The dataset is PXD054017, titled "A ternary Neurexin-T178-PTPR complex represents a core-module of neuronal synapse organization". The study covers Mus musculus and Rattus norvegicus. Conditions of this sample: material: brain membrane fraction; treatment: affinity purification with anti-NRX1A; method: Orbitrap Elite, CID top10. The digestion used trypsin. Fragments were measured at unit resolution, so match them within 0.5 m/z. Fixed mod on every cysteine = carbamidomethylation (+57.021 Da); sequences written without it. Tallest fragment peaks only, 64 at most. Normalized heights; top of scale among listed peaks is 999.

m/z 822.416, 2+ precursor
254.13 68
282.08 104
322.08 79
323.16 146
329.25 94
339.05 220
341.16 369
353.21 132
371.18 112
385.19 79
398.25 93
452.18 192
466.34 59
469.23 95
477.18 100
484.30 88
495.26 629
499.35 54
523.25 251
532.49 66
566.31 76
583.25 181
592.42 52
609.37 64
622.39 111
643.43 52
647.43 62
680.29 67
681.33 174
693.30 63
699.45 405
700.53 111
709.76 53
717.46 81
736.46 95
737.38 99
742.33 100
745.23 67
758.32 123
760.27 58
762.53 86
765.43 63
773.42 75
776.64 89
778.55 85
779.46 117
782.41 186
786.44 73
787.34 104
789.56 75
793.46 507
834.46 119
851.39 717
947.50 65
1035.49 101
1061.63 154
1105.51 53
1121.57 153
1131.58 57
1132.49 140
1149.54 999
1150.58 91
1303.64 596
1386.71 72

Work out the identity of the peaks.
  1149.54 b11+
  851.39 b8+
  495.26 y5+
  1303.64 b13+
  793.46 y8+
  341.16 y3+
  452.18 b4-NH3+
  583.25 b5+
  1061.63 y11+
  1121.57 a11+
  323.16 y3-H2O+
  1132.49 b11-NH3+
  834.46 b8-NH3+
  1035.49 b10+
  477.18 y5-H2O+
  737.38 b7+
  469.23 b4+
  398.25 y4+
  1150.58 b11+ isotope
  566.31 b5-NH3+
  1386.71 y14+
  680.29 b6+
  947.50 y10-NH3+
  609.37 y6+
  1131.58 b11-H2O+
  592.42 y6-NH3+

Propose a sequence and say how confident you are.
RTPNNPGNPSNPGPPK
Confidence in the match: confident